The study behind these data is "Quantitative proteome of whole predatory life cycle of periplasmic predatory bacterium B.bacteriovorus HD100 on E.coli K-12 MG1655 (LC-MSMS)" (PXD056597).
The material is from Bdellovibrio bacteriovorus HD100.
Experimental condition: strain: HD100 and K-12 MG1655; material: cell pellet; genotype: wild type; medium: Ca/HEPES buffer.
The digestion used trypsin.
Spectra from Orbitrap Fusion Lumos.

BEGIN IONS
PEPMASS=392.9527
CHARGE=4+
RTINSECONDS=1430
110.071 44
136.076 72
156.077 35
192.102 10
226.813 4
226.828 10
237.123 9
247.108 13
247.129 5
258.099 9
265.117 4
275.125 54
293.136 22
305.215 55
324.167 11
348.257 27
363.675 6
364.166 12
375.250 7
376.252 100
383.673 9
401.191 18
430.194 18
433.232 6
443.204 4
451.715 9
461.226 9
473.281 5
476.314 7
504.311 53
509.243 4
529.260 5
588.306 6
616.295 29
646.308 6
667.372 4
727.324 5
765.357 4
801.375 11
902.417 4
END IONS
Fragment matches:
156.077	y1
293.136	y2
430.194	y3
529.260	y4
616.295	y5
801.375	y7
401.191	y7^2+
902.417	y8
451.715	y8^2+
376.252	b1
504.311	b2
667.372	b3
275.125	y2-H2O
727.324	y6-NH3
363.675	y6-H2O^2+
364.166	y6-NH3^2+
443.204	y8-NH3^2+
348.257	a1
476.314	a2
237.123	internal YT-CO
247.108	internal YT-H2O
265.117	internal YT
324.167	internal SVH
461.226	internal SVHH
110.071	imm. H
136.076	imm. Y
305.215	whole tag
Peptide call: (tmtpro)-AQYTGQSVHHH
Match confidence: very strong, 99%
Calculated monoisotopic mass: 1567.7816 Da | Backbone bonds with an ion: 9 of 10 | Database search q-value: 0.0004 | Protein match: Lon protease (lon, Q6MH16) | Residues: 821-831